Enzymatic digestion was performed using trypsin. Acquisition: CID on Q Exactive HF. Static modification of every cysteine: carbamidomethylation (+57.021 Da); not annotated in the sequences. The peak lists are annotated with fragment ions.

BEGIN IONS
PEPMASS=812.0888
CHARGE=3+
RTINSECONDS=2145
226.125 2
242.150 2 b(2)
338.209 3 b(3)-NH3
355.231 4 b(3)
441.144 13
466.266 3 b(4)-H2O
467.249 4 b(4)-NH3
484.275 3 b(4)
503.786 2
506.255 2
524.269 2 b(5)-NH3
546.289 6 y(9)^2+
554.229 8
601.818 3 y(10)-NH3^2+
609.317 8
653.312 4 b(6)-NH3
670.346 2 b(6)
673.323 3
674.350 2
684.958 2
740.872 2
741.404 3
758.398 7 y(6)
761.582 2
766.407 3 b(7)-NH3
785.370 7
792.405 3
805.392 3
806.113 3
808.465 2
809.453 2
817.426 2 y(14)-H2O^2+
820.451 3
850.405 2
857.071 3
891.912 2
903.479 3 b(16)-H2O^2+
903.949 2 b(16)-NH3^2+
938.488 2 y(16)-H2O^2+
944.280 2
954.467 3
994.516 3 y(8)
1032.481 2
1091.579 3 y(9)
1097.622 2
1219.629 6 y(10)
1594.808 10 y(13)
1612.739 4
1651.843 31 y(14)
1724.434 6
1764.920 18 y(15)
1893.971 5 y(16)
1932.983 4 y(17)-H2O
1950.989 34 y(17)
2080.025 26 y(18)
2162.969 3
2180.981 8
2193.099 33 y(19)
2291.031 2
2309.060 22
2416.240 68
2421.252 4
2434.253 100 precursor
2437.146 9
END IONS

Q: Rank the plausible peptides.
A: {"QLLEGEIGDFLQPHVFHAVER": 0.99}

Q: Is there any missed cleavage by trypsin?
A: Zero.